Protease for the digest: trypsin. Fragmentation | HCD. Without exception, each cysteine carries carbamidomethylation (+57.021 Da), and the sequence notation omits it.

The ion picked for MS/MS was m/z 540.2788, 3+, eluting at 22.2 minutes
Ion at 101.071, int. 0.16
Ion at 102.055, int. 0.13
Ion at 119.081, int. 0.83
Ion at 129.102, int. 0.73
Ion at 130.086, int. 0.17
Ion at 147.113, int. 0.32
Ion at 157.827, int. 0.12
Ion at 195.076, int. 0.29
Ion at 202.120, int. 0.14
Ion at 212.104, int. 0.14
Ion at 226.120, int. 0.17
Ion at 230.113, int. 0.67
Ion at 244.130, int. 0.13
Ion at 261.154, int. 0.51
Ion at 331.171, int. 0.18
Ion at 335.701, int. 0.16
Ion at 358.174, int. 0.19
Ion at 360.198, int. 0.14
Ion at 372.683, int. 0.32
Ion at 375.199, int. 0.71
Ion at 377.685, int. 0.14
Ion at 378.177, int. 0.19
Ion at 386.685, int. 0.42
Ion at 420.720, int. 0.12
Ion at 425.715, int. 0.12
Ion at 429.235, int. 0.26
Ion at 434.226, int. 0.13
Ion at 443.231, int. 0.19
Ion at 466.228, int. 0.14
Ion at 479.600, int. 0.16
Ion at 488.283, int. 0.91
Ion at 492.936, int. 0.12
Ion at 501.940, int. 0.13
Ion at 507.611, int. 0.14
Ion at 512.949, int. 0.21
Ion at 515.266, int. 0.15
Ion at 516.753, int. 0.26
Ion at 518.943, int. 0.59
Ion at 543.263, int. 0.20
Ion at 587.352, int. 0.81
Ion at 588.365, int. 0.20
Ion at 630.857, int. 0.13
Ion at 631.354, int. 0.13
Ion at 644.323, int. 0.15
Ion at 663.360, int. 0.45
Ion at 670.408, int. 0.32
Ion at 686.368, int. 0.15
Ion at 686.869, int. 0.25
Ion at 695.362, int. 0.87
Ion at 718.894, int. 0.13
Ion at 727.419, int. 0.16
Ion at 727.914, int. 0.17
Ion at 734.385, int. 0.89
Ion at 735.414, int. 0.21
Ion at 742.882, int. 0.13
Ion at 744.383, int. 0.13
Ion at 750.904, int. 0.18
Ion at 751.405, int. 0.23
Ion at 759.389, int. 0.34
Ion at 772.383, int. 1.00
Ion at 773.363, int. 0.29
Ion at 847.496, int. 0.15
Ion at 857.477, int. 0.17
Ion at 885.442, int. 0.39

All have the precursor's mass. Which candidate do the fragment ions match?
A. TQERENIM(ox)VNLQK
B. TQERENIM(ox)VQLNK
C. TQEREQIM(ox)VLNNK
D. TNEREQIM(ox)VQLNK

(C)
Counting the matched b and y ions gives 5 for A, 6 for B, 12 for C and 3 for D.

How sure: confident, 99%
Peak identities:
- imm(Q), 101.071
- imm(E), 102.055
- y_1-H2O+, 129.102
- y_1-NH3+, 130.086
- y_1+, 147.113
- a_2+, 202.120
- b_2-H2O+, 212.104
- b_2+, 230.113
- y_2-NH3+, 244.130
- y_2+, 261.154
- y_3-NH3+, 358.174
- internal-IM(ox)V, 360.198
- y_3+, 375.199
- b_6++, 386.685
- b_7-H2O++, 434.226
- b_7++, 443.231
- y_4+, 488.283
- prec-CH4SO+++, 518.943
- y_5+, 587.352
- y_11-CH4SO++, 663.360
- y_11++, 695.362
- y_6+, 734.385
- y_12++, 759.389
- b_7+, 885.442